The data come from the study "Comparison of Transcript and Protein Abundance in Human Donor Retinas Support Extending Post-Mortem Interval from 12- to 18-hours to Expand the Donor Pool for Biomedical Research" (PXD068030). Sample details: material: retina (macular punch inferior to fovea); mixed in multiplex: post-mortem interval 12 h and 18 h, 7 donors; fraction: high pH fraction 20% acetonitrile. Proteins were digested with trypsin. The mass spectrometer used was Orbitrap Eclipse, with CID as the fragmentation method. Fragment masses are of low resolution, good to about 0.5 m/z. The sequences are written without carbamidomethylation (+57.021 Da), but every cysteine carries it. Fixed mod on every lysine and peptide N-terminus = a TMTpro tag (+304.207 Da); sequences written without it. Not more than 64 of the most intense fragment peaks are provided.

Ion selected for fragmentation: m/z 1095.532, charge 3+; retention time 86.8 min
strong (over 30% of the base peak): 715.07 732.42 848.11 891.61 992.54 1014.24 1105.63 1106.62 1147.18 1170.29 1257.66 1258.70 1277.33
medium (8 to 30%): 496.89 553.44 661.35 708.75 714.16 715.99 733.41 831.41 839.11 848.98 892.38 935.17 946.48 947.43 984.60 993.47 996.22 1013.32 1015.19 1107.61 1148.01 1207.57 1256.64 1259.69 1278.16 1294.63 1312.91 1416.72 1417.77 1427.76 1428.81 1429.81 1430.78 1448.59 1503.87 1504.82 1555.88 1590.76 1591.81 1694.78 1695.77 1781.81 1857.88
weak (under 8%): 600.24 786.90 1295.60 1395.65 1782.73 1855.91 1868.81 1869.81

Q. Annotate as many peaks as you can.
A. 831.41 is y(7)+ | 946.48 is y(8)+ +D | 1207.57 is y(10)+ +NF | 1294.63 is y(11)+ +S | 1395.65 is y(12)+ +T | 1694.78 is y(15)+ +PSD | 848.11 is y(15)++ | 1781.81 is y(16)+ +S | 891.61 is y(16)++ | 1868.81 is y(17)+ +S | 935.17 is y(17)++ | 984.60 is y(18)++ +V | 1147.18 is y(21)++ +IPD | 1312.91 is y(24)++ +APY | 661.35 is b(3)+ +NLE | 992.54 is b(6)+ +APY | 496.89 is b(6)++ | 1105.63 is b(7)+ +I | 553.44 is b(7)++ | 1416.72 is b(10)+ +PDV | 1503.87 is b(11)+ +S | 1590.76 is b(12)+ +S | 996.22 is b(16)++ | 1170.29 is b(19)++ +SNF | 1555.88 is b(26)++ | 600.24 is y(5)-NH3+ | 839.11 is y(15)-H2O++ | 732.42 is b(4)+ or y(6)+ | 1277.33 is y(23)++ or b(21)++ | 947.43 is y(8)+ 13C | 993.47 is b(6)+ 13C | 1106.62 is b(7)+ 13C | 1295.60 is y(11)+ 13C | 1417.77 is b(10)+ 13C | 1504.82 is b(11)+ 13C | 1591.81 is b(12)+ 13C | 1695.77 is y(15)+ 13C | 1782.73 is y(16)+ 13C | 1869.81 is y(17)+ 13C

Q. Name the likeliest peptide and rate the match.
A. NLEAPYIPDVSSPSDTSNFDVDDDVLR 99%

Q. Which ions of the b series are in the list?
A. b3, b6, b7, b10, b11, b12, b16, b19 and b26.

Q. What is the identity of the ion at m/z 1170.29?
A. You are looking at b(19)++ at m/z 1170.29, which corresponds to the first 19 residues (NLEAPYIPDVSSPSDTSNF), charge 2+.

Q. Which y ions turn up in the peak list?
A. y7, y8, y10, y11, y12, y15, y16, y17, y18, y21 and y24.

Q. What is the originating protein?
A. Serine/threonine-protein kinase MRCK beta (CDC42BPB, Q9Y5S2), residues 352 to 378.